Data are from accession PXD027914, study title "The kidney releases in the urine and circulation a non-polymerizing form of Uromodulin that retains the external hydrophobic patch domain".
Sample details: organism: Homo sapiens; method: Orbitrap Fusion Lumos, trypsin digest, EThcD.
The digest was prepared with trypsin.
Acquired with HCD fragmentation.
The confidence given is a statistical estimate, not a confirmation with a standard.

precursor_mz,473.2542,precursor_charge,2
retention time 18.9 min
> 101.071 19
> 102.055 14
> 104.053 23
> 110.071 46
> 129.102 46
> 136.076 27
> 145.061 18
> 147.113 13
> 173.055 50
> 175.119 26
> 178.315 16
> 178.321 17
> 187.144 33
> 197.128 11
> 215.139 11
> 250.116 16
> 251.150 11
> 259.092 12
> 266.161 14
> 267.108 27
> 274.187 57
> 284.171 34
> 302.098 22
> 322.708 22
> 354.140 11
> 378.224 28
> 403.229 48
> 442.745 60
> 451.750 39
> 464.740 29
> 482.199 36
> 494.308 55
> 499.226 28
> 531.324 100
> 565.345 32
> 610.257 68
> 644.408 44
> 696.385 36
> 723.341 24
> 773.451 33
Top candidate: (carb)-EEIKEVR, probability 0.60; or (carb)-EELKEVR, probability 0.30
The sequence fits with Ile and with Leu.
Measured neutral mass: 944.494 Da
Ions assigned for the first candidate: y1+ = 175.119; y2+ = 274.187; y3+ = 403.229; y4+ = 531.324; y5+ = 644.408; y5++ = 322.708; y6+ = 773.451; b1+ = 173.055; b2+ = 302.098; y6-H2O++ = 378.224; a1+ = 145.061; precursor-NH3++ = 464.740; immonium E = 102.055